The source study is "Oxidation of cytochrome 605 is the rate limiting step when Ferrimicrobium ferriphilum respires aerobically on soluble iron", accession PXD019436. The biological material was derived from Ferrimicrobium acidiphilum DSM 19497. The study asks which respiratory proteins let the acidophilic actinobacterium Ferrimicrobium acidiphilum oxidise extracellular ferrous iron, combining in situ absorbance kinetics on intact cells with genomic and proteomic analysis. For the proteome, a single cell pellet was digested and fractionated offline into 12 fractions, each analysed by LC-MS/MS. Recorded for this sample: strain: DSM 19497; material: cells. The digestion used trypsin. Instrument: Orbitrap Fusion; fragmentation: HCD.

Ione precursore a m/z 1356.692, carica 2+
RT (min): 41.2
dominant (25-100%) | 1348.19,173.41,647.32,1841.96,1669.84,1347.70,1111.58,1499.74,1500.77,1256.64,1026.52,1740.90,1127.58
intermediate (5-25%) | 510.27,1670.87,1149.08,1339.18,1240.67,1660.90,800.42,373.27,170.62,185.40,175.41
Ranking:
- SIGGTVNEITAAVC[+57.0215]VLTHNKPGSVC[+57.0215]K, 90%
Modifications: carbamidomethylation on C14 and carbamidomethylation on C25
Calculated mass: 2711.3735 Da
Backbone bonds with an ion: 10 of 25
Species: Ferrimicrobium acidiphilum
Assigned peaks: 647.32 (y6), 1026.52 (y9), 1127.58 (y10), 1149.08 (y21(2+)), 1240.67 (y11), 1256.64 (y24(2+)), 1347.70 (precursor-H2O(2+)), 1348.19 (precursor-NH3(2+)), 1499.74 (y13), 1669.84 (y15), 1740.90 (y16), 1841.96 (y17)